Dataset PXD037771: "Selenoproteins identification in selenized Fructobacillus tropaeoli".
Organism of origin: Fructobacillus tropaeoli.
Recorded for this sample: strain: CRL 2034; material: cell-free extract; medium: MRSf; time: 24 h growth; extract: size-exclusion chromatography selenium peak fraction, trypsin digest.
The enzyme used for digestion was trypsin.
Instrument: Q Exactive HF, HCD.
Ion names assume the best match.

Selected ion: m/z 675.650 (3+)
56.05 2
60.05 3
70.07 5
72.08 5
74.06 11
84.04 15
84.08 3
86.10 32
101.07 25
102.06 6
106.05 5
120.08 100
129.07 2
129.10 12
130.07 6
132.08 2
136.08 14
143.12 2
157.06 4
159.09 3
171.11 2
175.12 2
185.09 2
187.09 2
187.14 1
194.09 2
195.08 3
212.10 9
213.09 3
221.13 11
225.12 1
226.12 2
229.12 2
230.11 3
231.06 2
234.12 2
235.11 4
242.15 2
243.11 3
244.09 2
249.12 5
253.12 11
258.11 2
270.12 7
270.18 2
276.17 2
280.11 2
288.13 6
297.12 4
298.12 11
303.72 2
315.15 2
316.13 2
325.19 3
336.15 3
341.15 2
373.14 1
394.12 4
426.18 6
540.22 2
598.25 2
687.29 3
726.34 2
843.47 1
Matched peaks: imm. S (60.05); imm. P (70.07); imm. T (74.06); imm. E-H2O (84.04); imm. K-NH3 (84.08); imm. L/I (86.10); imm. Q (101.07); a1 (102.06); y1 (106.05); imm. F (120.08); imm. W (159.09); internal-QT-H2O (212.10); internal-TF-CO (221.13); internal-PQ (226.12); internal-QT (230.11); y2-H2O (235.11); internal-LQ (242.15); internal-QN (243.11); internal-QD (244.09); internal-TF (249.12); y2 (253.12); internal-QE (258.11); internal-FK (276.17); a2 (288.13); b2-H2O (298.12); internal-WQ (315.15); b2 (316.13); y3-H2O (336.15); internal-PQD (341.15); internal-DQE (373.14); b3-H2O (426.18); b4-H2O (540.22); internal-PQDQE (598.25); b5-H2O (687.29)
Suggested sequence: EWQNFKPQDQELQTFS [toss-up]
Neutral mass: 2023.928 Da